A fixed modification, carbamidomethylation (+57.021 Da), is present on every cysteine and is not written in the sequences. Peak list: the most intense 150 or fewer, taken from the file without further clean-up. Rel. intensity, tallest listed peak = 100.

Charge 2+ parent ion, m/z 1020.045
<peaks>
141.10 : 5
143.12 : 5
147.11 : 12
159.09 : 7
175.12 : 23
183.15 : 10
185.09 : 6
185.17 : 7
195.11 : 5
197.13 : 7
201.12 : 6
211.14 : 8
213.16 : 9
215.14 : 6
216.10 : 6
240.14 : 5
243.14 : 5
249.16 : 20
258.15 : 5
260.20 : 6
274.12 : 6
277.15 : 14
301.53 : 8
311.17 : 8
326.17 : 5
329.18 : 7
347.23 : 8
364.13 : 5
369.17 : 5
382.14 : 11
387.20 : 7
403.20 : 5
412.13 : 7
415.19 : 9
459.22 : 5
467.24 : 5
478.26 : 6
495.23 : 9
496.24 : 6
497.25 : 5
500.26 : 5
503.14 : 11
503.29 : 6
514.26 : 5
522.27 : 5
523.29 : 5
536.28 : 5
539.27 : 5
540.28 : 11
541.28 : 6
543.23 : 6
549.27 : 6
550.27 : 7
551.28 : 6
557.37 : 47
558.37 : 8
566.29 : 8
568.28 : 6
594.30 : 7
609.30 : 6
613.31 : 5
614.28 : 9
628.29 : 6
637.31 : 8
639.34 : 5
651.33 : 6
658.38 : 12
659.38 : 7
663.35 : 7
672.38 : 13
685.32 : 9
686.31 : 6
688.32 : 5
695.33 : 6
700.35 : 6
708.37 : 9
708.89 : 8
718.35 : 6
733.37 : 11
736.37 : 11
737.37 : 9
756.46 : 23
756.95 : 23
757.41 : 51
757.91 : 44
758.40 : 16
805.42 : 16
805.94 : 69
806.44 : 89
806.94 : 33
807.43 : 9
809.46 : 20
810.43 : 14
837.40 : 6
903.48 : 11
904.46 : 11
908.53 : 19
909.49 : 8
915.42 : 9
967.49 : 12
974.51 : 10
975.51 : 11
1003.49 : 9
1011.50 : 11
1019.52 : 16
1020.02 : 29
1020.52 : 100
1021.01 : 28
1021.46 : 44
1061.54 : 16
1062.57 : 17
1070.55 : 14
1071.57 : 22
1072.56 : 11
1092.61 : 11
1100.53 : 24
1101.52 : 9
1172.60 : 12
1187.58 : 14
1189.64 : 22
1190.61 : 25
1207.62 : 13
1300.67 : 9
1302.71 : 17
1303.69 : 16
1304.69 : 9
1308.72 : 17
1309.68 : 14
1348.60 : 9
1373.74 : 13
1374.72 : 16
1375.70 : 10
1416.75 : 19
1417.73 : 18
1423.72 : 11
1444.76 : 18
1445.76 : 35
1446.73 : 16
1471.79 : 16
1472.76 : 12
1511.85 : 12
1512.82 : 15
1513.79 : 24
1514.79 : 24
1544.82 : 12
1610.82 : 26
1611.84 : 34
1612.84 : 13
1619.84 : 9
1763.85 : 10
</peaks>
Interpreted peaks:
- y1, 147.11
- a2, 249.16
- y2, 260.20
- b2, 277.15
- y3, 347.23
- b4-H2O, 403.20
- b5-H2O, 550.27
- y5, 557.37
- b5, 568.28
- y7, 809.46
- y8, 908.53
- y12, 1308.72
- y13, 1471.79
ID: YLGSFYTDALVHDPLSLK 0.90
PTMs: none; Backbone bonds with an ion: 9 of 17; From protein: 2-amino-3-carboxymuconate-6-semialdehyde decarboxylase (ACMSD, Q8TDX5); Protein's organism: Homo sapiens; Measured neutral mass: 2038.075 Da; Residues the ladder does not order: Y1-L2, G3-F5, T7-L10, H12-D13, P14-L15
Probable second peptide in the scan: FSM(ox)LVAAIQSAGLTETLNR (2+), giving y1 175.12, b4 495.23, b5 594.30, b7 736.37, y12 1302.71, y13 1373.74

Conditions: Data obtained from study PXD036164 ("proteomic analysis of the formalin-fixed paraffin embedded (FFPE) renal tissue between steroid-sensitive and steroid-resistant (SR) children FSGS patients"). Sample: Homo sapiens. Recorded for this sample: material: kidney biopsy, formalin-fixed paraffin-embedded; clinical group: focal segmental glomerulosclerosis (children). Protein cleavage by trypsin. Precursors were fragmented using HCD; instrument: Q Exactive HF.